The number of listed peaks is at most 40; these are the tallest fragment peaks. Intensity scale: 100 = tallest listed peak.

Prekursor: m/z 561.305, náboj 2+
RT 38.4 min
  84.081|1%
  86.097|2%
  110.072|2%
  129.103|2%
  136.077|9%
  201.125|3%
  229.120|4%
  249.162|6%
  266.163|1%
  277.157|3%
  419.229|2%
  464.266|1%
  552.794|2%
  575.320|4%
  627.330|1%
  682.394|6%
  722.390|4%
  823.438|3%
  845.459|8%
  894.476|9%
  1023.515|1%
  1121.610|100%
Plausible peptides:
1) YLYPTHKSL - highly likely
PTMs: none | Backbone bonds with an ion: 2 of 8 | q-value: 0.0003 | Source protein: Zinc finger CCCH-type with G patch domain-containing protein (ZGPAT, Q8N5A5) | Location: 169-177 | Precursor neutral mass: 1120.595 Da
Annotated peaks: Imm-K-NH3 at 84.081 | Imm-L/I at 86.097 | Imm-H at 110.072 | Imm-Y at 136.077 | y2-H2O at 201.125 | a2 at 249.162 | b2 at 277.157 | prec-NH3++ at 552.794 | y6 at 682.394 | y7 at 845.459

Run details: The sample analysed here came from Homo sapiens. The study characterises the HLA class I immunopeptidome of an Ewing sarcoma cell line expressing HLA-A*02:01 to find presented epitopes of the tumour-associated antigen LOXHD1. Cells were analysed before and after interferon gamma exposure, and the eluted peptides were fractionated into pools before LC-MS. Sample details: run type: fraction series; strain: SK-N-MC expressing HLA-A*02:01; material: cells; health: Ewing sarcoma; treatment: untreated; extract: HLA class I peptides (bb7.2 immunoprecipitation); fraction: 6. Was there a digestion step? No, the peptides were measured without protease treatment. The peptides were measured on Orbitrap Fusion.